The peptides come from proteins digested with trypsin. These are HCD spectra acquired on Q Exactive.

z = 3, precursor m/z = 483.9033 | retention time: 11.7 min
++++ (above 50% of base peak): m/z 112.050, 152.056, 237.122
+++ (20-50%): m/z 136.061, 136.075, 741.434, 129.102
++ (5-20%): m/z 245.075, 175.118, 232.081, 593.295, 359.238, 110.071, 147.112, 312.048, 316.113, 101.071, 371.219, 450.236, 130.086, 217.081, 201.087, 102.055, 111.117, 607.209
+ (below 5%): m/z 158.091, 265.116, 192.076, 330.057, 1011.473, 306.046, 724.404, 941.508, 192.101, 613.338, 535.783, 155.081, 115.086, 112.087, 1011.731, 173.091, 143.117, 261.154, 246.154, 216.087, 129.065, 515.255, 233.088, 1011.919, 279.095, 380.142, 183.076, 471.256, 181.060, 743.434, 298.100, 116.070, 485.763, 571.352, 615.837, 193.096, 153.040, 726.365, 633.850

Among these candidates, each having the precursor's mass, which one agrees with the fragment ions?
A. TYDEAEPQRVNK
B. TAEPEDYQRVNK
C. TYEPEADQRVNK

Which one? A, TYDEAEPQRVNK. The matched b and y ions number 10 for A, 3 for B and 4 for C.

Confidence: 99%
Explained peaks:
237.122,a2
136.075,imm(Y)
741.434,y6
129.102,y1-H2O
593.295,y10²⁺
147.112,y1
316.113,internal-DEA
101.071,imm(Q)
371.219,y6²⁺
130.086,y1-NH3
102.055,imm(E)
265.116,b2
724.404,y6-NH3
941.508,y8
535.783,y9²⁺
112.087,imm(R-NH3)
261.154,y2
380.142,b3
471.256,y8²⁺
298.100,internal-DEA-H2O